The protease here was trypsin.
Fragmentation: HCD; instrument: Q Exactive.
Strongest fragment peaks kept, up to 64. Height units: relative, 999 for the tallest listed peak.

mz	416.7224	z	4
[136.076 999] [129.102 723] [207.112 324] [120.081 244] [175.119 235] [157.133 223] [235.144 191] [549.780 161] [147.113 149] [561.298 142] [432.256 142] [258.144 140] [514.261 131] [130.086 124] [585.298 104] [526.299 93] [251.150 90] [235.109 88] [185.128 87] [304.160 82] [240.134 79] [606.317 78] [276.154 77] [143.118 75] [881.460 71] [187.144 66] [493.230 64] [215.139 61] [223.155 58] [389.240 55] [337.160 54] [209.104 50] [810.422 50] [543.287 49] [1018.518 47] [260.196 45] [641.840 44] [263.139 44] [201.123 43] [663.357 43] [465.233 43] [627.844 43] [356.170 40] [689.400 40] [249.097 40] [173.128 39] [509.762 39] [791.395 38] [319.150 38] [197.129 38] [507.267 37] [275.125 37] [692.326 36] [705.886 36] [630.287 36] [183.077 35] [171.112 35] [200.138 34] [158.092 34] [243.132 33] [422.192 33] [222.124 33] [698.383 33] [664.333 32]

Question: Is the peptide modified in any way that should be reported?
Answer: No, nothing to report.

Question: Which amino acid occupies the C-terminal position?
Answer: K (lysine).

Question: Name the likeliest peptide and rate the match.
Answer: IAYVAQHAFHHIEK
Estimated probability: 99%

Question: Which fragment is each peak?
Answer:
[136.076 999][immonium Y] [129.102 723][y(1)-H2O] [207.112 324][unknown] [120.081 244][immonium F] [175.119 235][unknown] [157.133 223][a(2)] [235.144 191][unknown] [549.780 161][unknown] [147.113 149][y(1)] [561.298 142][unknown] [432.256 142][unknown] [258.144 140][y(2)-H2O] [514.261 131][unknown] [130.086 124][y(1)-NH3] [585.298 104][unknown] [526.299 93][y(4)] [251.150 90][unknown] [235.109 88][unknown] [185.128 87][b(2)] [304.160 82][unknown] [240.134 79][unknown] [606.317 78][unknown] [276.154 77][y(2)] [143.118 75][unknown] [881.460 71][y(7)] [187.144 66][unknown] [493.230 64][internal HAFH] [215.139 61][unknown] [223.155 58][unknown] [389.240 55][y(3)] [337.160 54][internal AQH] [209.104 50][unknown] [810.422 50][y(6)] [543.287 49][unknown] [1018.518 47][y(8)] [260.196 45][unknown] [641.840 44][unknown] [263.139 44][unknown] [201.123 43][unknown] [663.357 43][y(5)] [465.233 43][unknown] [627.844 43][unknown] [356.170 40][internal HAF] [689.400 40][unknown] [249.097 40][unknown] [173.128 39][unknown] [509.762 39][y(8)++] [791.395 38][unknown] [319.150 38][unknown] [197.129 38][unknown] [507.267 37][unknown] [275.125 37][unknown] [692.326 36][unknown] [705.886 36][unknown] [630.287 36][unknown] [183.077 35][unknown] [171.112 35][unknown] [200.138 34][unknown] [158.092 34][unknown] [243.132 33][unknown] [422.192 33][internal FHH] [222.124 33][unknown] [698.383 33][unknown] [664.333 32][unknown]

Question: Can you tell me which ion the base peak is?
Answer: m/z 136.076 is immonium Y: the immonium ion of tyrosine.